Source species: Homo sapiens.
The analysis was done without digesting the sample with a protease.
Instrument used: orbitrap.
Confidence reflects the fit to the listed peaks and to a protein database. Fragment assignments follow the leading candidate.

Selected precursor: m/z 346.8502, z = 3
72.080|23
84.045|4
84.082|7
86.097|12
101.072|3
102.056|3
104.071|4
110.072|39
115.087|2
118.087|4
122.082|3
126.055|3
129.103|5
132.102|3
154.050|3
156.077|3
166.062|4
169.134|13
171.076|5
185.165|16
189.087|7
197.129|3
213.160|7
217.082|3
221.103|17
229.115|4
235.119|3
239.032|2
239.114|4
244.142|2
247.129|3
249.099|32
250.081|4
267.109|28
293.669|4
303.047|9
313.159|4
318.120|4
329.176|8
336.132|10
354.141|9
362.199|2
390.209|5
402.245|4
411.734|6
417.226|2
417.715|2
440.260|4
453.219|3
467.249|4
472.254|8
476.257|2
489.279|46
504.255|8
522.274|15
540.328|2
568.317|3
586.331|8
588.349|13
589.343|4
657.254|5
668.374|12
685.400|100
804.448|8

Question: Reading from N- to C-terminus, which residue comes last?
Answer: Valine, written V.

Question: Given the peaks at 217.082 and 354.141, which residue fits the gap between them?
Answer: The peaks are 137.059 apart, matching histidine (H) with residue mass 137.059.

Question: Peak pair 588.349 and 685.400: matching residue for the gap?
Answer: The observed gap, 97.051, agrees with the residue mass of proline (P), 97.053.

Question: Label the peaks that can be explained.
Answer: 72.080 -> immonium V; 84.045 -> immonium E-H2O; 101.072 -> immonium Q; 102.056 -> immonium E; 110.072 -> immonium H; 118.087 -> y1; 169.134 -> int(PV-CO); 189.087 -> a2; 197.129 -> int(PV); 217.082 -> b2; 229.115 -> y2-NH3; 235.119 -> int(HP); 239.114 -> int(EH-CO); 244.142 -> int(SR); 249.099 -> int(EH-H2O); 267.109 -> int(EH); 336.132 -> b3-H2O; 354.141 -> b3; 402.245 -> y3; 411.734 -> y7²⁺; 440.260 -> int(PVSR); 467.249 -> y8-H2O²⁺; 472.254 -> y4-NH3; 476.257 -> y8²⁺; 489.279 -> y4; 588.349 -> y5; 668.374 -> y6-NH3; 685.400 -> y6; 804.448 -> y7-H2O

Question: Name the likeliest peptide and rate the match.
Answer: SEHPVSRQV
Probability: 99%

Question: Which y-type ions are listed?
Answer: y1, y3, y4, y5, y6, y7 and y8.